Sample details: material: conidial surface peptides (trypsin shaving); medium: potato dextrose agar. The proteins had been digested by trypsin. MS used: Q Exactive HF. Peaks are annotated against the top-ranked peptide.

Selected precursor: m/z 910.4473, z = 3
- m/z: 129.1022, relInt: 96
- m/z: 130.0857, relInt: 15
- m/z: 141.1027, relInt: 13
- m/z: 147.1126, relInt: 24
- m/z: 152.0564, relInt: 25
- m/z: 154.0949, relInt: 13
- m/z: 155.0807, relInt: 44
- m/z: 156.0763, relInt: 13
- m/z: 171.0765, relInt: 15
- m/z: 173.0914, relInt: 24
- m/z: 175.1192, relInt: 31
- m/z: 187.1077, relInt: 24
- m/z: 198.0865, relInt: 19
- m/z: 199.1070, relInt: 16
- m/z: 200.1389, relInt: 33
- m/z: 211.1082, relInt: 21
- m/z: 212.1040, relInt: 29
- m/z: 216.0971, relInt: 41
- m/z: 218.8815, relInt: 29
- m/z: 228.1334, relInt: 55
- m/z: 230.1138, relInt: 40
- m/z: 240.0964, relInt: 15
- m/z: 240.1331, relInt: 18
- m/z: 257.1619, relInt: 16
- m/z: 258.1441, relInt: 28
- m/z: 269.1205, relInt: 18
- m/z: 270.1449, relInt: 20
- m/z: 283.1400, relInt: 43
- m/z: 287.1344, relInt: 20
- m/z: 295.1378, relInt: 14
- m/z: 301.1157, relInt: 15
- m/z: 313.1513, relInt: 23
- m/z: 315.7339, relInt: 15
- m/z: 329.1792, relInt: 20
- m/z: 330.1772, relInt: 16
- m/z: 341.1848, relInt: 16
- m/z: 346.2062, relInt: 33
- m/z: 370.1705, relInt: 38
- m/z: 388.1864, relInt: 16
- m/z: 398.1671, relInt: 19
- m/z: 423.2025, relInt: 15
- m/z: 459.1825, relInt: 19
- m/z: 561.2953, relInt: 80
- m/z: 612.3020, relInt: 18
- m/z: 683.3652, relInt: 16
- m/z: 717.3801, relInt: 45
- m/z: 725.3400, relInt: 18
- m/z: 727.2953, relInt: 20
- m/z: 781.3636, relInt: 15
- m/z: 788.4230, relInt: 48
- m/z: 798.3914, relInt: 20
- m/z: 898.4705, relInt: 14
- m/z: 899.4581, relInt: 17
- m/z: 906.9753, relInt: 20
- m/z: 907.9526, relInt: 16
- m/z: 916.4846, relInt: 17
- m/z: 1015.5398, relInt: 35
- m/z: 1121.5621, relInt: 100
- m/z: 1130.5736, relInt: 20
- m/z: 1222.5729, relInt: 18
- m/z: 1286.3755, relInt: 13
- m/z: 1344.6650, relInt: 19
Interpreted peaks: {"y1-H2O": 129.1022, "y1-NH3": 130.0857, "y1": 147.1126, "b2-H2O": 155.0807, "b2": 173.0914, "int(TGG-H2O)": 198.0865, "int(ATG-H2O)": 212.1040, "int(TGG)": 216.0971, "int(AGV)": 228.1334, "int(ATG)": 230.1138, "y2-H2O": 257.1619, "y2-NH3": 258.1441, "int(PAT)": 270.1449, "b3-H2O": 283.1400, "int(QSA)": 287.1344, "y3-NH3": 329.1792, "y3": 346.2062, "b4-H2O": 370.1705, "b4": 388.1864, "int(GQDP)": 398.1671, "y6": 561.2953, "y8": 717.3801, "y9": 788.4230, "y10-H2O": 898.4705, "y10-NH3": 899.4581, "y19^2+": 906.9753, "y10": 916.4846, "y11": 1015.5398, "y12": 1130.5736, "y14": 1344.6650}
Suggested sequence: ATQSATGGQDPATAKDVDVQAGVGSAAQK
P(correct): 0.90
Elemental formula: C111H185N35O45 | Calculated monoisotopic mass: 2728.3264 Da | Mass error: -2.3 ppm | Explained intensity: 59% | Backbone bonds with an ion: 12 of 28 | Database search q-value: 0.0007 | Cleavage: one end was not made by the enzyme | Order not fixed by the main ion series: A1-T2, Q3-S4, A5-D10, P11-K15, D16-V17, G22-V23, G24-A26, A27-Q28